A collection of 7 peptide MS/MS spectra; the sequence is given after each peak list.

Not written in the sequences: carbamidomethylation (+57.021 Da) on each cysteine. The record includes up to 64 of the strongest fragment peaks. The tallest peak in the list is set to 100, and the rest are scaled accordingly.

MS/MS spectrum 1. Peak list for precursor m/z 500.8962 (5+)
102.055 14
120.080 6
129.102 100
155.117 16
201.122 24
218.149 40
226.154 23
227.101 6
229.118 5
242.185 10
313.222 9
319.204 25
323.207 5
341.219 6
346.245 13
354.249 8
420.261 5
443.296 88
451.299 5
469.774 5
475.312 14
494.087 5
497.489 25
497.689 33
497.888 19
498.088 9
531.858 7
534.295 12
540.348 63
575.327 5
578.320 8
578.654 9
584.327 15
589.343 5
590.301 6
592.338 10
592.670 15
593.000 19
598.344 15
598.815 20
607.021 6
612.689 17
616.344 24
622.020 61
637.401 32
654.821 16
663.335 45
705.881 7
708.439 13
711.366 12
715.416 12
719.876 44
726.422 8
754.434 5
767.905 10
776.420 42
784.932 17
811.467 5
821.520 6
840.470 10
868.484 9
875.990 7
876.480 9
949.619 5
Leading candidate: KDIIRQPSEEEIIKLAPPPKKA
Estimated confidence: 0.99
Precursor mass error: +0.9 ppm
Matched intensity: 71%
Fragment matches: y4 at 443.296 | y5 at 540.348 | b16 3+ at 622.020 | b11 2+ at 663.335 | b12 2+ at 719.876 | b13 2+ at 776.420 | y2 at 218.149 | precursor-NH3 5+ 13C at 497.689 | y6 at 637.401 | y6 2+ at 319.204 | precursor-NH3 5+ at 497.489 | y2-NH3 at 201.122 | internal PK at 226.154 | b10 2+ at 598.815 | precursor-NH3 5+ 13C2 at 497.888 | b11-NH3 2+ at 654.821 | b15 3+ at 598.344 | Imm-E at 102.055 | y9 2+ at 475.312 | y3 at 346.245 | y7 at 708.439 | b12-NH3 2+ at 711.366 | y19 3+ at 715.416 | b9 2+ at 534.295 | b14 2+ at 840.470 | b13-NH3 2+ at 767.905 | internal IK at 242.185 | internal KLA at 313.222 | precursor-NH3 5+ 13C3 at 498.088 | internal PKK at 354.249 | y10 2+ at 531.858 | y8 at 821.520 | b10-NH3 2+ at 590.301 | b2-NH3 at 227.101 | internal PPKK at 451.299 | internal PPK at 323.207 | internal PPPK at 420.261 | b8 2+ at 469.774 | y9 at 949.619 | internal DI at 229.118

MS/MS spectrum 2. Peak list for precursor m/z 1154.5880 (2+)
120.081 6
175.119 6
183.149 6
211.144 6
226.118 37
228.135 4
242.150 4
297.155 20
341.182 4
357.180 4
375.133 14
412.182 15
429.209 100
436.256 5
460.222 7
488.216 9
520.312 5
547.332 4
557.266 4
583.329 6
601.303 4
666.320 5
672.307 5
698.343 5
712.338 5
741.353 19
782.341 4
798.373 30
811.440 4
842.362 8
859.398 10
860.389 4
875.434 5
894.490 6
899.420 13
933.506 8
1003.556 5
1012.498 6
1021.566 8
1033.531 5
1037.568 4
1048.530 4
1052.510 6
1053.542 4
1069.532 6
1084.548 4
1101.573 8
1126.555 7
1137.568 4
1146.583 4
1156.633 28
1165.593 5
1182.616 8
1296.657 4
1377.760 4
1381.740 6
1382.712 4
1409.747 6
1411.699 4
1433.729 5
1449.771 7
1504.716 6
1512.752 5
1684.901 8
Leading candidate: MENILSGNPLLNLTGPSQPQAN
Estimated confidence: 0.99
Precursor mass error: +3.7 ppm
Matched intensity: 64%
Fragment matches: y4 at 429.209 | internal QP at 226.118 | y8 at 798.373 | internal PQA at 297.155 | y7 at 741.353 | y4-NH3 at 412.182 | b3 at 375.133 | y9 at 899.420 | b8 at 859.398 | b4 at 488.216 | b11 at 1182.616 | b8-NH3 at 842.362 | a4 at 460.222 | y11 at 1126.555 | y14 at 1449.771 | b13 at 1409.747 | b10 at 1069.532 | y10 at 1012.498 | internal PL at 211.144 | a13 at 1381.740 | internal PL-CO at 183.149 | b10-NH3 at 1052.510 | b11-NH3 at 1165.593 | b5 at 601.303 | b12 at 1296.657 | internal NI at 228.135 | y5 at 557.266

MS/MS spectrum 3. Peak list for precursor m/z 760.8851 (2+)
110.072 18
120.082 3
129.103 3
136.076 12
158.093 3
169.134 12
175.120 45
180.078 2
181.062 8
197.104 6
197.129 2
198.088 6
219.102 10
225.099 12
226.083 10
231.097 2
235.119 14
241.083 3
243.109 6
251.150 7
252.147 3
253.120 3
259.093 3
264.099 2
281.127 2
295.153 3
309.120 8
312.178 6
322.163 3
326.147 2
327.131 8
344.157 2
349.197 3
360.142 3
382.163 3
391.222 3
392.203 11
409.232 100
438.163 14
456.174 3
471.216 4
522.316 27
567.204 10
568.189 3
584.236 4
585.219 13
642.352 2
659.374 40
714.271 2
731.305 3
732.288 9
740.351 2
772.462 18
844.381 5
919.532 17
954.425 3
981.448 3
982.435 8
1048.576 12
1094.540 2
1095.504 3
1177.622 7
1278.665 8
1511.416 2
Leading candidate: QNTEEFLHLPHR
Estimated confidence: 0.99
Precursor mass error: +1.6 ppm
Matched intensity: 78%
Fragment matches: y3 at 409.232 | y1 at 175.120 | y5 at 659.374 | y4 at 522.316 | y6 at 772.462 | Imm-H at 110.072 | y7 at 919.532 | internal PH at 235.119 | b5-NH3 at 585.219 | b2-H2O at 225.099 | y8 at 1048.576 | y3-NH3 at 392.203 | b2-NH3 at 226.083 | b6-NH3 at 732.288 | y10 at 1278.665 | b3-NH3 at 327.131 | b8-NH3 at 982.435 | y9 at 1177.622 | internal LH at 251.150 | b2 at 243.109 | y2 at 312.178 | b7-H2O at 844.381 | b5-H2O at 584.236 | b6-H2O at 731.305 | internal EE at 259.093 | b8-H2O at 981.448 | Imm-F at 120.082 | b4-NH3 at 456.174 | y3-H2O at 391.222 | internal TEE at 360.142 | b9-NH3 at 1095.504 | y2-NH3 at 295.153 | y1-NH3 at 158.093 | internal EE-H2O at 241.083 | b9-H2O at 1094.540 | internal TE at 231.097 | b3-H2O at 326.147 | b3 at 344.157 | y5-NH3 at 642.352

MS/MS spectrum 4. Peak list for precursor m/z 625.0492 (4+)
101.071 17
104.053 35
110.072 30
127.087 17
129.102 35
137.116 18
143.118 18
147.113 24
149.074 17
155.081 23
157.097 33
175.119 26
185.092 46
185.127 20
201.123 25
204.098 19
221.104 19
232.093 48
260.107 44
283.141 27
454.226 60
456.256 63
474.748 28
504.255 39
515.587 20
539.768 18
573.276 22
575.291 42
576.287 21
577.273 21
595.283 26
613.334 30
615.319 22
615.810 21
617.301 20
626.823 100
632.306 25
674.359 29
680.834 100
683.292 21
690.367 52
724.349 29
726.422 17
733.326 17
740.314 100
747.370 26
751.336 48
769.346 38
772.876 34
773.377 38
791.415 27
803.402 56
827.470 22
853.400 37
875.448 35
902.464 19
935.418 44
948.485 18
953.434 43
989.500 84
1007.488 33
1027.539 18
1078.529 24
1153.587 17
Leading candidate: EPRPN[Deamidated]SSPSPSPGQASETPHPRPS
Estimated confidence: 0.90
Precursor mass error: +1.9 ppm
Matched intensity: 43%
Fragment matches: y13 2+ at 680.834 | y4 at 456.256 | y13 3+ at 454.226 | y6 at 690.367 | b7-H2O at 751.336 | y2-H2O at 185.092 | b9-H2O at 935.418 | b9 at 953.434 | y15 2+ 13C at 773.377 | b7 at 769.346 | y15 2+ at 772.876 | y9 at 1007.488 | Imm-H at 110.072 | y14 2+ at 724.349 | internal PGQ at 283.141 | y7 at 791.415 | b5 at 595.283 | y12 2+ at 632.306 | y10 at 1078.529 | internal PG at 155.081 | y5-NH3 at 576.287 | b5-H2O at 577.273 | y15 3+ at 515.587 | y10 2+ at 539.768 | Imm-Q at 101.071 | internal PG-CO at 127.087

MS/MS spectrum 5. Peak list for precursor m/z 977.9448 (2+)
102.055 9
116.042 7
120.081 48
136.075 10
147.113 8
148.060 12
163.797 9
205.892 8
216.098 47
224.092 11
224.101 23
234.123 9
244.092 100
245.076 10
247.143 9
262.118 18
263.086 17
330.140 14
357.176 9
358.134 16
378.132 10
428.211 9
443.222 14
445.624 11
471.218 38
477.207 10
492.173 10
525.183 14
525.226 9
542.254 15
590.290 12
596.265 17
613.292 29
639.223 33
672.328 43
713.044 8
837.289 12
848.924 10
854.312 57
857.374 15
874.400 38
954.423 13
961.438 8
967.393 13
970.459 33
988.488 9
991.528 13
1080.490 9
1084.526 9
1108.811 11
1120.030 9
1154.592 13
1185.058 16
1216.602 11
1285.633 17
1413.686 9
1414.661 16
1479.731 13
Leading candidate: NENLAANFLLSQNFDDE via the M+1 peak
Estimated confidence: 0.90
Matched intensity: 65%
Fragment matches: b2 at 244.092 | y7 at 854.312 | Imm-F at 120.081 | a2 at 216.098 | b8 at 874.400 | b4 at 471.218 | y5 at 639.223 | b9-NH3 at 970.459 | b6 at 613.292 | internal NF at 262.118 | b6-NH3 at 596.265 | y2 at 263.086 | b3 at 358.134 | b5 at 542.254 | b8-NH3 at 857.374 | a3 at 330.140 | y4 at 525.183 | a4 at 443.222 | y8 at 967.393 | y7-NH3 at 837.289 | y1 at 148.060 | internal SQNF at 477.207 | internal NFDD at 492.173 | y2-H2O at 245.076 | internal ENLA at 428.211 | internal NF-CO at 234.123 | b5-NH3 at 525.226 | internal ENL at 357.176 | Imm-E at 102.055

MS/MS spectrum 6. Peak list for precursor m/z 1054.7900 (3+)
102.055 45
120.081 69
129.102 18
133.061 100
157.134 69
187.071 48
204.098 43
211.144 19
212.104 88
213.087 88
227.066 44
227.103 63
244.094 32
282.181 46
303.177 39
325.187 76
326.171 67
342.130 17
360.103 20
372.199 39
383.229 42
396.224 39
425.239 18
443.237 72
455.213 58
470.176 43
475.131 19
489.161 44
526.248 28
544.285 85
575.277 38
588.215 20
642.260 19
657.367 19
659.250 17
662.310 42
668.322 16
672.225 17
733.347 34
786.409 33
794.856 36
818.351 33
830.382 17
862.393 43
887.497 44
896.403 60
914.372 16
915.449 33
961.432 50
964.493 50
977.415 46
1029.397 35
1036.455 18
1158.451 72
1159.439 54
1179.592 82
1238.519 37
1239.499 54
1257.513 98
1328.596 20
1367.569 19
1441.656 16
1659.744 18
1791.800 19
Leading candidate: [Carbamyl]-APLATGEDDDDEVPDLVENFDEASKNEAN
Estimated confidence: 0.90
Precursor mass error: +1.5 ppm
Matched intensity: 40%
Fragment matches: y1 at 133.061 | b2 at 212.104 | b3 at 325.187 | Imm-F at 120.081 | internal EVP at 326.171 | y16 2+ at 896.403 | y2-NH3 at 187.071 | internal PLA at 282.181 | y9 at 977.415 | Imm-E at 102.055 | y2 at 204.098 | y8 at 862.393 | y6 at 662.310 | internal PLAT at 383.229 | b4 at 396.224 | y5 at 575.277 | y11 at 1238.519 | y7 at 733.347 | internal EDD at 360.103 | y16 at 1791.800 | internal EDDD at 475.131 | y12 at 1367.569 | internal VPDL at 425.239 | internal PDLVEN at 668.322

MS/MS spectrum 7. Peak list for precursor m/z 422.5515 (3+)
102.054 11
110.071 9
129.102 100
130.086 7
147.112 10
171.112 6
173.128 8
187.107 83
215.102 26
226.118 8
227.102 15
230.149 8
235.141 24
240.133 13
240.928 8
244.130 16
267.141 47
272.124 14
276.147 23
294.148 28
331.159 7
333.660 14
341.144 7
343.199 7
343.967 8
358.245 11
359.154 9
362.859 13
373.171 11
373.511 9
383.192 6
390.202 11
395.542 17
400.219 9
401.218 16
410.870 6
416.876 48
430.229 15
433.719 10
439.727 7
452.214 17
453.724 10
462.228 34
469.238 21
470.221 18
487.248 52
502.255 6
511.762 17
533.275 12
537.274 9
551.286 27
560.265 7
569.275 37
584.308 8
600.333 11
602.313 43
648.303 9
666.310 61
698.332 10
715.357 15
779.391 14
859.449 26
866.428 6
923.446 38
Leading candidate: KDVGSLDEKM[Oxidation]K
Estimated confidence: 0.99
Precursor mass error: -0.5 ppm
Matched intensity: 85%
Fragment matches: y1-H2O at 129.102 | internal DV-CO at 187.107 | y5 at 666.310 | b5 at 487.248 | precursor-NH3 3+ at 416.876 | y4-H2O 2+ at 267.141 | y5-CH4SO at 602.313 | y8 at 923.446 | y10 2+ at 569.275 | y8 2+ at 462.228 | y2 at 294.148 | y4 at 551.286 | y8-CH4SO at 859.449 | internal DV at 215.102 | y4 2+ at 276.147 | b5-H2O at 469.238 | b5-NH3 at 470.221 | y9 2+ at 511.762 | precursor-CH4SO 3+ at 401.218 | b2 at 244.130 | b7 at 715.357 | y8-CH4SO 2+ at 430.229 | b2-NH3 at 227.102 | internal DVG at 272.124 | y5 2+ at 333.660 | y6 at 779.391 | y4-H2O at 533.275 | b6 at 600.333 | y3-CH4SO at 358.245 | y6 2+ at 390.202 | Imm-E at 102.054 | internal DEK at 373.171 | y7 2+ at 433.719 | b7-NH3 at 698.332 | y1 at 147.112 | b4 at 400.219 | y5-H2O at 648.303 | internal DVGS at 359.154 | y10-CH4SO 2+ at 537.274 | b2-H2O at 226.118 | y2-CH4SO at 230.149 | b10 2+ at 560.265 | b3 at 343.199 | y1-NH3 at 130.086 | b4-NH3 at 383.192 | y7 at 866.428

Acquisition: Source species: Homo sapiens. Acquired with HCD fragmentation.